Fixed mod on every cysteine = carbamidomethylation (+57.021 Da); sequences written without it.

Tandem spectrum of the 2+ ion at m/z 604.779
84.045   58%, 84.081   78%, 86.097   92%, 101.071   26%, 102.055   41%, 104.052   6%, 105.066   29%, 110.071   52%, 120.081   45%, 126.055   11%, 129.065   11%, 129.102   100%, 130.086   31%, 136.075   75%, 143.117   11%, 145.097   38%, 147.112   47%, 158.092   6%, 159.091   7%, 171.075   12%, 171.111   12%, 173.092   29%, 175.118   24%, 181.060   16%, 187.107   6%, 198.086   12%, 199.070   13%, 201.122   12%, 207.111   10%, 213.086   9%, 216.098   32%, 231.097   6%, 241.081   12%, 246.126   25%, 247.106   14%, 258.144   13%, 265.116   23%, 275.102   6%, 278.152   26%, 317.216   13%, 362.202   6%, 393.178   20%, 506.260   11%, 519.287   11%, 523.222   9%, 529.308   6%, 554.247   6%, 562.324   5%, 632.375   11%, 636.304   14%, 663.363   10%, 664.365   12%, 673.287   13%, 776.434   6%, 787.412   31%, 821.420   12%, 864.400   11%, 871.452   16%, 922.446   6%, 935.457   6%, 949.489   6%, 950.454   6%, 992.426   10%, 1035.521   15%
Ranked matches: {"QSEGDSVIDMK": "high"}
Modifications: none
Monoisotopic mass: 1207.5391 Da
Explained intensity: 45%
Observed mass: 1207.543 Da
Assigned peaks:
* 147.112 = y1 +K
* 278.152 = y2 +M
* 393.178 = y3 +D
* 506.260 = y4 +I
* 864.400 = y8
* 216.098 = b2 +QS
* 129.102 = y1-H2O
* 130.086 = y1-NH3
* 198.086 = b2-H2O
* 199.070 = b2-NH3
* 101.071 = a1
* 84.045 = immonium E-H2O
* 84.081 = immonium K-NH3
* 86.097 = immonium L/I
* 102.055 = immonium E
* 104.052 = immonium M

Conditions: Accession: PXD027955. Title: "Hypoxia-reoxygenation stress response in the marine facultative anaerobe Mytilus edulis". The sample was taken from Mytilus edulis. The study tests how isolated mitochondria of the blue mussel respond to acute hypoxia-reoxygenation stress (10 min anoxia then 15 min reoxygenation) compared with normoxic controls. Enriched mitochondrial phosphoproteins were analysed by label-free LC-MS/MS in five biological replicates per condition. Recorded for this sample: material: digestive gland mitochondria; extract: phosphoprotein enrichment; treatment: normoxic control. Protease used: trypsin. MS/MS acquired on Q Exactive.